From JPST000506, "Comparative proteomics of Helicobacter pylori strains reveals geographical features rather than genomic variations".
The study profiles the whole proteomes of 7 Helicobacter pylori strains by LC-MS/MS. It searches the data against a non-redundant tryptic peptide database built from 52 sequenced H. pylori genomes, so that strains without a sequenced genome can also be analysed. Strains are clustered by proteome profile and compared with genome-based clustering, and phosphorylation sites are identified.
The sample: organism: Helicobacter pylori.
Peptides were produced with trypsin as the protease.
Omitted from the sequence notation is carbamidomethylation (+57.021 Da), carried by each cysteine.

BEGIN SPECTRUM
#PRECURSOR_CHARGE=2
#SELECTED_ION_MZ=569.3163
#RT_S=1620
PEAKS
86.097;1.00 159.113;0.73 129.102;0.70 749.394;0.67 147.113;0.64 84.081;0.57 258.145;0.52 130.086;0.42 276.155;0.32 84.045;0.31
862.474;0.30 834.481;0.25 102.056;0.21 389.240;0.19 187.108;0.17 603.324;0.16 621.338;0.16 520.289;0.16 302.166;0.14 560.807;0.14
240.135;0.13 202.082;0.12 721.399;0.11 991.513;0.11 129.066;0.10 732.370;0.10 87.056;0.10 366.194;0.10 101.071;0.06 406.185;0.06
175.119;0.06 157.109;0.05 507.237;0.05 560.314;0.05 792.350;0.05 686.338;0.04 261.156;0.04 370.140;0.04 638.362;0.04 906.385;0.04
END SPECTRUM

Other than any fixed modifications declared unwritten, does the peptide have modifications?
Nope.

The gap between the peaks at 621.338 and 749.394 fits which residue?
The gap comes to 128.056. The residue that fits is glutamine (Q), residue mass 128.059.

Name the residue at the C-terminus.
Lysine, K.

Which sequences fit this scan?
RLSYTQLEK (confident)

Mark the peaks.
{"147.113": "y1", "276.155": "y2", "389.240": "y3", "520.289": "b4", "621.338": "b5", "749.394": "b6", "862.474": "b7", "991.513": "b8", "129.102": "y1-H2O", "130.086": "y1-NH3", "258.145": "y2-H2O", "603.324": "b5-H2O", "302.166": "b5-H2O²⁺", "732.370": "b6-NH3", "366.194": "b6-H2O²⁺", "721.399": "a6", "834.481": "a7", "560.314": "p-H2O²⁺", "560.807": "p-NH3²⁺", "84.045": "immonium E-H2O", "84.081": "immonium K-NH3", "86.097": "immonium L/I", "101.071": "immonium Q", "102.056": "immonium E"}